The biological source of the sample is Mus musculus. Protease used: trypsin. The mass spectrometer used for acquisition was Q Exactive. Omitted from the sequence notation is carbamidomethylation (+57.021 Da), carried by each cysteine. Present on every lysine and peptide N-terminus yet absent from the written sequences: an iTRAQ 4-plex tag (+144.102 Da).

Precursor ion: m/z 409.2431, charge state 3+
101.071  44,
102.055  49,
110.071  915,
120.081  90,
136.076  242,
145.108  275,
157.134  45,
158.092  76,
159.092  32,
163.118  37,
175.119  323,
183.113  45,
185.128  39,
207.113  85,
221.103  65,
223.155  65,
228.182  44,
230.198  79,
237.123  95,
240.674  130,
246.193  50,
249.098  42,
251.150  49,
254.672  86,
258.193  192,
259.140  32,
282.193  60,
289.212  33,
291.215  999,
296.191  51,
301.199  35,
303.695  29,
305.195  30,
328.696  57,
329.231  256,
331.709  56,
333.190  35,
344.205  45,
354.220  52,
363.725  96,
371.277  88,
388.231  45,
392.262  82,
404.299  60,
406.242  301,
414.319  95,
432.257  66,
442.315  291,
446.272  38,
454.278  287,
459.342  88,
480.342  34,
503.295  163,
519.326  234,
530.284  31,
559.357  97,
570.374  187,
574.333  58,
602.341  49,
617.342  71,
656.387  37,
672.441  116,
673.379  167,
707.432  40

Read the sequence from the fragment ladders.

Precursor record: m/z 409.2431 | charge 3+ | neutral mass 1224.707 Da.

y series, reading in from the C-terminus, initial value water plus a proton (19.018):
y1 291.215: +272.197 = K(+144.10)
y2 454.278: +163.063 = Y
y3 617.342: +163.064 = Y
Difference between MH+ and the last y ion: 608.37 = an unassigned stretch

From a start of one proton (1.007), the b ions read from the N-terminal end:
b1 258.193: +257.186 = L/I with the terminal +144.10
b2 371.277: +113.084 = L/I

The complement of y 617.342 lies 238.10 from b 371.277: a gap, perhaps H + T

These steps get as far as LL<238.10>YYK, leaving the gaps open. Read L as L or I.

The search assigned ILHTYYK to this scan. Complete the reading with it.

238.10: HT, 238.107 by calculation
Peptide mass: 1224.711 Da (calculated).

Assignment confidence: 0.99
Assignments: 110.07 = Imm-H; 136.08 = Imm-Y; 145.11 = tag ion; 230.20 = a1; 254.67 = b3++; 258.19 = b1; 291.22 = y1; 296.19 = b4-H2O++; 305.20 = b4++; 371.28 = b2; 454.28 = y2; 480.34 = a3; 617.34 = y3